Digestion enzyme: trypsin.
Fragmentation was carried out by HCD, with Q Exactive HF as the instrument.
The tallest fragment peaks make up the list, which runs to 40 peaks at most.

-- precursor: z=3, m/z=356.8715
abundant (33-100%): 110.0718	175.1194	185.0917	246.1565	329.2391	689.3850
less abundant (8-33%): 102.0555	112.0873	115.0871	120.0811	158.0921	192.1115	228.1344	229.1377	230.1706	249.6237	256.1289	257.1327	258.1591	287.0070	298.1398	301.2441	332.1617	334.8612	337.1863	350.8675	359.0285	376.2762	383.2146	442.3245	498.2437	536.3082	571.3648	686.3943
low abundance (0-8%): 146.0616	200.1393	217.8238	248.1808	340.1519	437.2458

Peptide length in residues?
7 residues.

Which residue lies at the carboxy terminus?
Arginine, written R.

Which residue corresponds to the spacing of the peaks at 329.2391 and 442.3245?
For a gap of 113.0854, the match is leucine or isoleucine (L/I), with residue mass 113.0841.

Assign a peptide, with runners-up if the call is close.
(+229.16)-VLEN(+0.98)HAR [99%]

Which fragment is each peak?
110.0718 is H immonium; 175.1194 is y1; 329.2391 is b1; 246.1565 is y2; 230.1706 is whole tag; 442.3245 is b2; 383.2146 is y3; 192.1115 is y3^2+; 102.0555 is E immonium; 686.3943 is b4; 571.3648 is b3; 498.2437 is y4; 301.2441 is a1; 112.0873 is R-NH3 immonium; 350.8675 is p-H2O^3+; 158.0921 is y1-NH3; 249.6237 is y4^2+

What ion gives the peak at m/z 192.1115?
The annotation at m/z 192.1115 is y3^2+, which stands for the last 3 residues (HAR), charge 2+.

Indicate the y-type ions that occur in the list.
y1, y2, y3 and y4.

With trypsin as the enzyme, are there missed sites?
There are none.

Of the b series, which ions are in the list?
b1, b2, b3 and b4.